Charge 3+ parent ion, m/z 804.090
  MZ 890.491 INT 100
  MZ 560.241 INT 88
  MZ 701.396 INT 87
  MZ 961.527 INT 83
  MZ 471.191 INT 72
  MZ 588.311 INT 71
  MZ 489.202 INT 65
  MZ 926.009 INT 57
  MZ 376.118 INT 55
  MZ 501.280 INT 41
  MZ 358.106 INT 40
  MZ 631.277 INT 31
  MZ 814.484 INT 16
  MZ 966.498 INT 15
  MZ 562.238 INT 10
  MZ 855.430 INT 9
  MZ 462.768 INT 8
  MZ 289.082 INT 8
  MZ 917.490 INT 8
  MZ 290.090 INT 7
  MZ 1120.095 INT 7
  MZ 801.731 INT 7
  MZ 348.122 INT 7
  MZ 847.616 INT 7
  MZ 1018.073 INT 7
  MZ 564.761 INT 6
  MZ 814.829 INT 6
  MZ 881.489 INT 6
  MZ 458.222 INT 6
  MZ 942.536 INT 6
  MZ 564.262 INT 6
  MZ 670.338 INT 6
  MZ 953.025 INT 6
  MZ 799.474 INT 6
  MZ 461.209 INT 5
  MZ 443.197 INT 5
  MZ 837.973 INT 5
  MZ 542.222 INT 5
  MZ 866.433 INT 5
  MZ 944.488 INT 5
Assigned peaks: 501.280 y4; 588.311 y5; 701.396 y6; 814.484 y7; 942.536 y8; 890.491 y15^2; 926.009 y16^2; 961.527 y17^2; 1018.073 y18^2; 376.118 b3; 489.202 b4; 560.241 b5; 631.277 b6; 564.262 b10^2; 670.338 b12^2; 855.430 b15^2; 462.768 y8-18^2; 881.489 y15-18^2; 917.490 y16-17^2; 358.106 b3-18; 471.191 b4-18; 348.122 a3; 461.209 a4; 564.761 b10^2 13C
Interpretation: (ac)-MDSLAAPQDRLVEQLLSPRTQ
Posterior probability: 99%
Could also be: none
Molecular formula: C102H172N30O35S | Theoretical neutral mass: 2409.2322 Da | Intensity explained: 89% | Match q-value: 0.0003 | Protein: Septin (Gm49601, A0A338P6R8) | Neutral mass: 2409.248 Da | Order not shown by the fragments: M1-S3, P7-R10, L11-V12, P18-Q21

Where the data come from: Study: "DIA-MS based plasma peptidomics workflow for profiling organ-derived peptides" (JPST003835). This sample is of Mus musculus origin. Experimental condition: material: hippocampus; extract: endogenous peptide extract. Proteolytic digestion was not part of the sample preparation. What were the spectra measured on? timsTOF HT.